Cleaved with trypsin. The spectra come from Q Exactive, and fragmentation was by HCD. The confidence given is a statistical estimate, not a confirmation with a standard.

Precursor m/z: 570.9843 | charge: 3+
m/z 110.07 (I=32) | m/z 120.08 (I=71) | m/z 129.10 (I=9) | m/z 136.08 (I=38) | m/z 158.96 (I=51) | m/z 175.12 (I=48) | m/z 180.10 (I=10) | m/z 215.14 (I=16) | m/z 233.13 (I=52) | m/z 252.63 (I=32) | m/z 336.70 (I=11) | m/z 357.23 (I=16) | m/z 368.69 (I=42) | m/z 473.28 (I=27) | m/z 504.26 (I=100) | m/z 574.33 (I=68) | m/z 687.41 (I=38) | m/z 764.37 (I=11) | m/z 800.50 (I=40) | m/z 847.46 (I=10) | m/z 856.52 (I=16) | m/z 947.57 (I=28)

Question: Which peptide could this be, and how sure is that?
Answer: RSLM[+15.9949]PYFLLTQAVR
Reliability: 0.99

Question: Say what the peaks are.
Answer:
- y1, 175.12
- y4, 473.28
- y5, 574.33
- y6, 687.41
- y7, 800.50
- y8, 947.57
- b3, 357.23
- b4, 504.26
- b4++, 252.63
- b6, 764.37
- internal LT, 215.14
- immonium F, 120.08
- immonium Y, 136.08

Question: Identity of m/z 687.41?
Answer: Peak m/z 687.41 -> y6: the last 6 residues (LTQAVR), charge 1+.

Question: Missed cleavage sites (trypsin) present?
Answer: 1: after R1.